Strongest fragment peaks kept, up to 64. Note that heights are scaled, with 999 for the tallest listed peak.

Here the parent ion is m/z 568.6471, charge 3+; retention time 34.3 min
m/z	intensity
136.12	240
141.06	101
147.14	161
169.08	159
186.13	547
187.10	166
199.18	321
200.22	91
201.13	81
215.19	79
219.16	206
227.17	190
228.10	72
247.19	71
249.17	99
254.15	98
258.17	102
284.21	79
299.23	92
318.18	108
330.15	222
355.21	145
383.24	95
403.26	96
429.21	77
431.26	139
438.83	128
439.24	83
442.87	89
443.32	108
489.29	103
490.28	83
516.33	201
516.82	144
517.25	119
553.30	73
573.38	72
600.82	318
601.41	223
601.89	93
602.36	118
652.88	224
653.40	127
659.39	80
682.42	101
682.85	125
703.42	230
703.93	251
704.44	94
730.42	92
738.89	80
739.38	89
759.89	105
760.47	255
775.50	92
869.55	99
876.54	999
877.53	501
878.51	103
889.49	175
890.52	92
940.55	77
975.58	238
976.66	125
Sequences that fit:
* ANLTTDIVPLKDFEK 99%
Modifications: none; Chemical formula: C77H126N18O25; Calculated monoisotopic mass: 1702.9142 Da; Backbone bonds with an ion: 6 of 14; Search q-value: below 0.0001; Protein: Acylneuraminate cytidylyltransferase (Nmar_0149, A9A1S8); Residues: 167-181; Observed mass: 1702.919 Da; Order taken from the database: A1-N2, T5-I7, P9-E14
What each peak is: 876.54 is y7 | 186.13 is b2 | 877.53 is y7 M+1 | 975.58 is y8 | 703.42 is y12^2 | 652.88 is y11^2 | 147.14 is y1 | 169.08 is b2-NH3 | 438.83 is y7^2 | 976.66 is y8 M+1 | 759.89 is y13^2 | 258.17 is y2-H2O | 383.24 is b4-NH3 | 299.23 is b3

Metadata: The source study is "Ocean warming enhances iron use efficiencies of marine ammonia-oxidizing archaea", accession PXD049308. Material from Nitrosopumilus maritimus SCM1 was analysed. Recorded for this sample: strain: SCM1; material: whole cells; medium: trace metal clean medium with 1 mM ammonia. Digestion: trypsin. Which instrument? Orbitrap Fusion. Fragment masses are of low resolution, good to about 0.5 m/z.